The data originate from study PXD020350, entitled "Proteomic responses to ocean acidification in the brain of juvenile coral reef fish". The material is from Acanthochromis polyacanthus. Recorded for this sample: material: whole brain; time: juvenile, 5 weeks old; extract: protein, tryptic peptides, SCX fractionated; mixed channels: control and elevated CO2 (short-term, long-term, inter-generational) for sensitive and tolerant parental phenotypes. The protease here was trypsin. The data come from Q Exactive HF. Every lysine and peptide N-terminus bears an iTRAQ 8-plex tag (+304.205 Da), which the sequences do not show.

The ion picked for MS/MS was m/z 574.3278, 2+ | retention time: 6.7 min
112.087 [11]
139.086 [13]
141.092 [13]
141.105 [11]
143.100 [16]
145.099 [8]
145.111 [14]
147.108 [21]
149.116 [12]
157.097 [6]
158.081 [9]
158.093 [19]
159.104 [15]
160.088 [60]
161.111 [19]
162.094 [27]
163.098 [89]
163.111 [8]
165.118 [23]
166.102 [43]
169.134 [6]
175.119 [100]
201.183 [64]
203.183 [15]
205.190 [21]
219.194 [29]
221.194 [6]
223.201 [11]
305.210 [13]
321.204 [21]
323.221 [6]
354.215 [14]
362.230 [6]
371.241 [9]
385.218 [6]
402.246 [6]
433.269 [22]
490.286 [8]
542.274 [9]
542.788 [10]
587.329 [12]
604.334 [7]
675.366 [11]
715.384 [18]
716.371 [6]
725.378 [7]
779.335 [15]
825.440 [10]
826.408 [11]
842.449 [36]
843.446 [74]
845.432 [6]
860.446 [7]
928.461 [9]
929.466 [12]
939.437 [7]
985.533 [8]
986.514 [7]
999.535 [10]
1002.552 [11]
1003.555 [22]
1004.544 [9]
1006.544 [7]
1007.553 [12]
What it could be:
  QQNAGGLR 99%
Theoretical neutral mass: 1146.6412 Da
Error: -0.2 ppm
Share of listed intensity explained: 23%
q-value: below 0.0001
Protein match: Target of myb1 like 2 membrane trafficking protein (A0A3Q1HZ21)
Protein positions: 428-435
Measured neutral mass: 1146.641 Da
Peak annotations:
- 112.087: R-NH3 immonium
- 158.093: y1-NH3
- 175.119: y1
- 305.210: tag ion
- 385.218: y4-NH3
- 402.246: y4
- 433.269: b1
- 587.329: y6
- 675.366: b3
- 715.384: y7
- 842.449: b6-H2O
- 860.446: b6